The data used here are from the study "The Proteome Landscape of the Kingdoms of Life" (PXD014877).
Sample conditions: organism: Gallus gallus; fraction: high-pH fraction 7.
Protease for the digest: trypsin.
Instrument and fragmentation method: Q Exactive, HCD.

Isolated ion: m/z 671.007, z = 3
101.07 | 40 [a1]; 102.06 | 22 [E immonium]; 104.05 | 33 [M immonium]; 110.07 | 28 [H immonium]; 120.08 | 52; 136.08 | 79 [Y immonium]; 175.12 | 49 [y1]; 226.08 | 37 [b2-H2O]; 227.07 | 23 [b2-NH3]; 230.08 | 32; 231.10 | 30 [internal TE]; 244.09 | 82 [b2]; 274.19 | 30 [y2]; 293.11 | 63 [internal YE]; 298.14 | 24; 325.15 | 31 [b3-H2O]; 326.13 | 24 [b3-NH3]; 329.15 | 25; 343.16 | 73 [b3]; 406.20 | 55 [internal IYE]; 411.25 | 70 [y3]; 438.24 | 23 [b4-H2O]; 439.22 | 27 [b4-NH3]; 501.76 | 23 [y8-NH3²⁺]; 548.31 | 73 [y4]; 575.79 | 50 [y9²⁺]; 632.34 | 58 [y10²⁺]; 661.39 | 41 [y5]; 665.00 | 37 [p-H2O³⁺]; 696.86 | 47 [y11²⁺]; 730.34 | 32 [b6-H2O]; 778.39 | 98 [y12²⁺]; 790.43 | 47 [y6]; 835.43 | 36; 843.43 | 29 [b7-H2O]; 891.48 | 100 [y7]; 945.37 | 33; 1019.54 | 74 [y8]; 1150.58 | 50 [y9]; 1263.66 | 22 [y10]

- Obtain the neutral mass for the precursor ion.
  M = (m/z − 1.00728) × 3 = 2009.999 Da.

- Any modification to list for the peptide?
  No, none to report.

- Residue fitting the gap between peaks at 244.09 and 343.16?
  Spacing 99.07 -> valine (V), residue mass 99.07.

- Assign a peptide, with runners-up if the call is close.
  QDVIYELMQTELHHVR
Est. probability: 0.99

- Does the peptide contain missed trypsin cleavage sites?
  The peptide contains none.